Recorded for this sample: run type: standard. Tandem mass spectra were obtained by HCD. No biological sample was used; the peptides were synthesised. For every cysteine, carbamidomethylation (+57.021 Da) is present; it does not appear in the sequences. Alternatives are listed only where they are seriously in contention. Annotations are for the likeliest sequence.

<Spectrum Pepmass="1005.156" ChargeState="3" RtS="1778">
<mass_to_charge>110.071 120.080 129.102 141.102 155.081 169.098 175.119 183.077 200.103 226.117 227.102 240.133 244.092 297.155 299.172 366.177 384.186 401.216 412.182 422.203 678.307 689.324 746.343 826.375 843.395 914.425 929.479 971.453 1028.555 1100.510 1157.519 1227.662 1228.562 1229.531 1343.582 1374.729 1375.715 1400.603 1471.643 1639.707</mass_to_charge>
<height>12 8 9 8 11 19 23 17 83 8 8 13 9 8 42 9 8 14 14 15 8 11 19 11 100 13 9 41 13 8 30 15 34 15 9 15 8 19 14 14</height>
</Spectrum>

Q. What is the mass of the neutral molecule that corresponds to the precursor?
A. 3012.446 Da; that is (m/z − 1.00728) times 3.

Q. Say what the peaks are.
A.
175.119: y1 +R
401.216: y3 +PE
689.324: y7
746.343: y8 +G
843.395: y9 +P
422.203: y9²⁺
914.425: y10 +A
971.453: y11 +G
1157.519: y13 +GE
1228.562: y14 +A
1343.582: y15 +D
1400.603: y16 +G
1471.643: y17 +A
200.103: b2 +AQ
299.172: b3 +V
1028.555: b10
1227.662: b13 +AGA
1374.729: b14 +F
384.186: y3-NH3
826.375: y9-NH3
183.077: b2-NH3
141.102: internal-PA-CO
155.081: internal-PG
169.098: internal-PA
226.117: internal-GAP
227.102: internal-PE
240.133: internal-PAA
244.092: internal-AGD
297.155: internal-PAAG
412.182: internal-PAAGD
110.071: immonium H
120.080: immonium F

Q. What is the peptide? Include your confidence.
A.
1) AQVLATIHGHAGAFPAAGDAGEGAPGGGSSPER: 99%

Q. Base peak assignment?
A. That peak, m/z 843.395, is y9: the last 9 residues (PGGGSSPER), charge 1+.